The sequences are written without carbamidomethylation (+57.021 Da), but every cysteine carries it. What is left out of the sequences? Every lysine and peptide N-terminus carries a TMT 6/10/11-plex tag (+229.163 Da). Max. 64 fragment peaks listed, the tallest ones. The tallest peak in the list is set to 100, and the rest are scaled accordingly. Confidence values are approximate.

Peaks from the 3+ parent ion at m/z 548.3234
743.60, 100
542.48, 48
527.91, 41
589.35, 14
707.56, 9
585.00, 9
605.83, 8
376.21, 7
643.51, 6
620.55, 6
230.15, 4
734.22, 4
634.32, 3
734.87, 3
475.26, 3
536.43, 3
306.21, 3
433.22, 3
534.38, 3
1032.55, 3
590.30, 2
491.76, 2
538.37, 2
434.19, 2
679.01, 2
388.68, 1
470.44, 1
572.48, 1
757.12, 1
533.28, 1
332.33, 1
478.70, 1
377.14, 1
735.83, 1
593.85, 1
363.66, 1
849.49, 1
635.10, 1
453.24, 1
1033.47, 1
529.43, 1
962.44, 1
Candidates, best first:
1. GFLSGLLDNVK with a sodium ion in place of a proton (+21.982 Da) (unlocalised)	probable, 90%
Observed mass: 1641.948 Da
Labelled peaks: precursor-H2O+++ at 542.48, b8++ at 527.91, y3 at 589.35, b9++ at 585.00, y9++ at 605.83, y1 at 376.21, b4 at 634.32, y2 at 475.26, y3 M+1 at 590.30, y1 M+1 at 377.14

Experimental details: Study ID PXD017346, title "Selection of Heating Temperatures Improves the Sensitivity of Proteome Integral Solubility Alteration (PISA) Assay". Sample from Homo sapiens. Experimental condition: material: cell line lysate. Protease used: trypsin. Instrument = Orbitrap Fusion; fragmentation = CID. Fragments were measured at unit resolution, so match them within 0.5 m/z.